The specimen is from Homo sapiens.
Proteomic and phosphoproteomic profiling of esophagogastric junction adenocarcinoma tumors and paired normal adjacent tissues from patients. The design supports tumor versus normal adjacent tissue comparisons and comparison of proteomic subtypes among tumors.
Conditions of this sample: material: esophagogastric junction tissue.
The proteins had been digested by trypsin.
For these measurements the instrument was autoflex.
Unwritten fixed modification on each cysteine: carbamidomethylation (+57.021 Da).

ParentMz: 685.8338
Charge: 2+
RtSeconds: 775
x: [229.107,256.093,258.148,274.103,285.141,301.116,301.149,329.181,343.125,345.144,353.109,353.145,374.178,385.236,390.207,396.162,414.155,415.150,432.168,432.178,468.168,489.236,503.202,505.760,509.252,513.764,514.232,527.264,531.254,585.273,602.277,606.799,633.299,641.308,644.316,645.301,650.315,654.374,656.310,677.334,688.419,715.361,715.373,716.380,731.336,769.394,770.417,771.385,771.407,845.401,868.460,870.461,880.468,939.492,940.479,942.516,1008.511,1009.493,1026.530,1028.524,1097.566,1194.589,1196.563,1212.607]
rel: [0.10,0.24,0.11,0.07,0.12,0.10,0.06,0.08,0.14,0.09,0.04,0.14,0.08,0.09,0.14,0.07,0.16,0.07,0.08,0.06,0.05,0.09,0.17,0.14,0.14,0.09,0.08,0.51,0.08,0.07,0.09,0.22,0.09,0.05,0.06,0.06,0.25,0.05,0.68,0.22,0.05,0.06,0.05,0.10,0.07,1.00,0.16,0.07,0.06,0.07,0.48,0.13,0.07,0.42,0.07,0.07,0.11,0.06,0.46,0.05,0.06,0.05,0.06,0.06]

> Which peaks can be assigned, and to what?
y3 +TNR 390.207, y4 +H 527.264, y5 +E 656.310, y6 +I 769.394, y7 +V 868.460, y8 +A 939.492, y9 +S 1026.530, y9 2+ 513.764, y10 +A 1097.566, y11 +D 1212.607, y11 2+ 606.799, y12 2+ +S 650.315, b3 +ASD 274.103, b4 +A 345.144, b5 +S 432.168, b6 +A 503.202, b7 +V 602.277, b8 +I 715.361, b12 1196.563, y4-H2O 509.252, y9-H2O 1008.511, y9-NH3 1009.493, y11-H2O 1194.589, y12-H2O 2+ 641.308, b3-H2O 256.093, b5-H2O 414.155, int(ASAV) 329.181

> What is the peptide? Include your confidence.
#1 ASDASAVIEHTNR: 0.99

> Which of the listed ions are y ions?
y3, y4, y5, y6, y7, y8, y9, y10, y11 and y12.

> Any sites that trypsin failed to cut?
No missed cleavages.